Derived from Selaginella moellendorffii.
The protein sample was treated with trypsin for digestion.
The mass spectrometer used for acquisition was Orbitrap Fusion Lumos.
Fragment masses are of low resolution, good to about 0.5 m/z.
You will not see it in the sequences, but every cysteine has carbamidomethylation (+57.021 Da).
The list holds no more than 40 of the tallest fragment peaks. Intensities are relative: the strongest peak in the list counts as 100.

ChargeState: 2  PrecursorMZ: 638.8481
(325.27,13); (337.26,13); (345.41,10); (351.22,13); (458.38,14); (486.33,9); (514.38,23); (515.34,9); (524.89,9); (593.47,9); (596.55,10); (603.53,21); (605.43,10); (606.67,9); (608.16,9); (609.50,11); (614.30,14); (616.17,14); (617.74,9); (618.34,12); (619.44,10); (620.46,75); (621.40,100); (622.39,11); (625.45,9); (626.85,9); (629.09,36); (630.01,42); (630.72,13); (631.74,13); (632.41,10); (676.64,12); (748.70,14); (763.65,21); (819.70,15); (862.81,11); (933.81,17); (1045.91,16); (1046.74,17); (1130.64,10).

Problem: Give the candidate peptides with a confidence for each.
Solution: DDLAVSAFLLGR
Chance of being right: 0.99

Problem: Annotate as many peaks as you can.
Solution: y3 345.41, y4 458.38, a5 486.33, b5 514.38, b5 iso1 515.34, y5 605.43, precursor-H2O(2+) 630.01, y6 676.64, y7 763.65, b8 819.70, y8 862.81, y9 933.81, b10 1045.91, y10 1046.74